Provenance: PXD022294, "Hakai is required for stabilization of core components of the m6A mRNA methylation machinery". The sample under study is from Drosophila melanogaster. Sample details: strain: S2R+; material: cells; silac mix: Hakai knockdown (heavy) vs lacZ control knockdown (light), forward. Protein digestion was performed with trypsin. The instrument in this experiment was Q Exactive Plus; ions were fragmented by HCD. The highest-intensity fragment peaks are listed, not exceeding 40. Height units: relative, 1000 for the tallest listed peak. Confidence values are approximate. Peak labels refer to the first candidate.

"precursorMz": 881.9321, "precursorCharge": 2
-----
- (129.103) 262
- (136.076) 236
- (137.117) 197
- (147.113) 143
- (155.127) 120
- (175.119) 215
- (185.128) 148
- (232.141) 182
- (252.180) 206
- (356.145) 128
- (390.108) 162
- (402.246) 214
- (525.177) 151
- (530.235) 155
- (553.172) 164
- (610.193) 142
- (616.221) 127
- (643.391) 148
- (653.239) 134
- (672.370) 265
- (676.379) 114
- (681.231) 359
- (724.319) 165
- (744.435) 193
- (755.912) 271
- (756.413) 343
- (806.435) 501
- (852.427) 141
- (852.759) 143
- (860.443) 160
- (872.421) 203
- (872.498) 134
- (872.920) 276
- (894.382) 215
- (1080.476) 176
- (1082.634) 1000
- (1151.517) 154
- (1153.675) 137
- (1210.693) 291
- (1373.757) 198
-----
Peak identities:
175.119,y1 +R
232.141,y2 +G
402.246,y4 +GL
643.391,y7 +GAL
744.435,y8 +T
872.498,y9 +Q
1082.634,y11 +PL
1153.675,y12 +A
1210.693,y13 +G
1373.757,y14 +Y
755.912,y15++ +H
806.435,y16++ +T
390.108,b3 +C[Trioxidation]TH
553.172,b4 +Y
610.193,b5 +G
681.231,b6 +A
525.177,a4
653.239,a6
872.920,prec-H2O++
185.128,internal AL
136.076,Imm-Y
756.413,y15++ isotope
Candidates:
1) C[Trioxidation]THYGAPLQTGALGLGR (prob. 0.90)
Chemical formula: C74H119N23O25S
Calculated monoisotopic mass: 1761.8468 Da
Precursor error: +1.6 ppm
Intensity explained: 65%
Bonds covered: 12 of 16
Order not fixed by the main ion series: P7-L8, G11-L13, G14-L15